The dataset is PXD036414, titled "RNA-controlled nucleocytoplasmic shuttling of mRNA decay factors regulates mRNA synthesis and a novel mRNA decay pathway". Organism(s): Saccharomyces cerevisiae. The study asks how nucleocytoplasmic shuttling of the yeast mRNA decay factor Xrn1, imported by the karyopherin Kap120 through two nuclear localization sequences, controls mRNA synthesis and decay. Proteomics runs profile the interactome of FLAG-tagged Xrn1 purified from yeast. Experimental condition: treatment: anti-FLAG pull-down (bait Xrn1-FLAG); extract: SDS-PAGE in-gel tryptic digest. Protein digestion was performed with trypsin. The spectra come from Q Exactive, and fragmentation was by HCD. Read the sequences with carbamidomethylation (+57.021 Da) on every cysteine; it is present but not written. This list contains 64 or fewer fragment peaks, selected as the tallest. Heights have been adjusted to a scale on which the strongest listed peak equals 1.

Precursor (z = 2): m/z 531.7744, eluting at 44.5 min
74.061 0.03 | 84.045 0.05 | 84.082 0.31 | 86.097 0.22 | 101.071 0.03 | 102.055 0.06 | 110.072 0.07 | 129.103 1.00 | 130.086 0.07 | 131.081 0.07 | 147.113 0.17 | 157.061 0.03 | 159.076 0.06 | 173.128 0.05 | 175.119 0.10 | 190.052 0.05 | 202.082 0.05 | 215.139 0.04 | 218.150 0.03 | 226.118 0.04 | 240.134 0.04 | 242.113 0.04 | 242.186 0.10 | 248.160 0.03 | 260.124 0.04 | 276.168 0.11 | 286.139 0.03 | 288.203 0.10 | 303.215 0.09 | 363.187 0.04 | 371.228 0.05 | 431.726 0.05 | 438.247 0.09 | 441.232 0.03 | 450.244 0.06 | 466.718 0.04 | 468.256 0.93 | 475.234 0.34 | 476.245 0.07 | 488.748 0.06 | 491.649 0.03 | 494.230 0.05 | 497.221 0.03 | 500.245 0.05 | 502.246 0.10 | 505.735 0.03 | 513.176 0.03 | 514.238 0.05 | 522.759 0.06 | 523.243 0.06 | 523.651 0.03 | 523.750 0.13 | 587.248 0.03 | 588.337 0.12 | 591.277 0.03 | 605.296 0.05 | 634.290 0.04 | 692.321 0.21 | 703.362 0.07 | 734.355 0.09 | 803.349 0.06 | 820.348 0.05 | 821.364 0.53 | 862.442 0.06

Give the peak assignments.
74.061 (immonium T), 84.045 (immonium E-H2O), 84.082 (immonium K-NH3), 86.097 (immonium L/I), 102.055 (immonium E), 175.119 (y1), 242.186 (b2), 276.168 (y2), 371.228 (b3), 441.232 (b4-NH3), 466.718 (y8-NH3(2+)), 475.234 (y8(2+)), 476.245 (y4), 692.321 (y6), 803.349 (y7-H2O), 821.364 (y7)

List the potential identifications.
IKESEAETR
Certainty: 0.99
Runners-up: none